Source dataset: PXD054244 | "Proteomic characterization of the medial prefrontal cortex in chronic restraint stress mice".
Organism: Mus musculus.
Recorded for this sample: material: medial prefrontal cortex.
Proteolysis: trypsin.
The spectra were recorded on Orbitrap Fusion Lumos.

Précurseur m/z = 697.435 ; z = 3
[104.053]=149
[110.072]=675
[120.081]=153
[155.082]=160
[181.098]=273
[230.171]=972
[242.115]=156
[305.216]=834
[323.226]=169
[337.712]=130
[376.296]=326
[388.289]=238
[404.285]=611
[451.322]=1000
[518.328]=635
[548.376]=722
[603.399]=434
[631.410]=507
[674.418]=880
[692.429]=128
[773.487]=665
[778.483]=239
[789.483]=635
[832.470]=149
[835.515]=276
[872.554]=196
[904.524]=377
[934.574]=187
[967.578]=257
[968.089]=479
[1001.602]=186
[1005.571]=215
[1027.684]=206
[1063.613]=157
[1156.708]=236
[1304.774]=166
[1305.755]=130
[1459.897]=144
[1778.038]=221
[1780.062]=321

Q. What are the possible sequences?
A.
1) (+304.21)-VNIFGVESGK(+304.21)K(+304.21), near certain

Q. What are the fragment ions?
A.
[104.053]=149 ?
[110.072]=675 ?
[120.081]=153 immonium F
[155.082]=160 ?
[181.098]=273 ?
[230.171]=972 ?
[242.115]=156 ?
[305.216]=834 tag ion
[323.226]=169 ?
[337.712]=130 ?
[376.296]=326 a1+
[388.289]=238 ?
[404.285]=611 b1+
[451.322]=1000 y1+
[518.328]=635 b2+
[548.376]=722 ?
[603.399]=434 ?
[631.410]=507 b3+
[674.418]=880 ?
[692.429]=128 ?
[773.487]=665 ?
[778.483]=239 b4+
[789.483]=635 ?
[832.470]=149 ?
[835.515]=276 b5+
[872.554]=196 ?
[904.524]=377 ?
[934.574]=187 b6+
[967.578]=257 ?
[968.089]=479 ?
[1001.602]=186 ?
[1005.571]=215 ?
[1027.684]=206 y4+
[1063.613]=157 b7+
[1156.708]=236 y5+
[1304.774]=166 ?
[1305.755]=130 ?
[1459.897]=144 y8+
[1778.038]=221 ?
[1780.062]=321 ?
Apparently also in the isolation window: (+304.21)-QGIAVMTPTVPGSPK(+304.21) [z=3] - 548.38: y2+; 674.42: b4+; 692.43: y4+; 773.49: b5+; 789.48: y5+; 904.52: b6+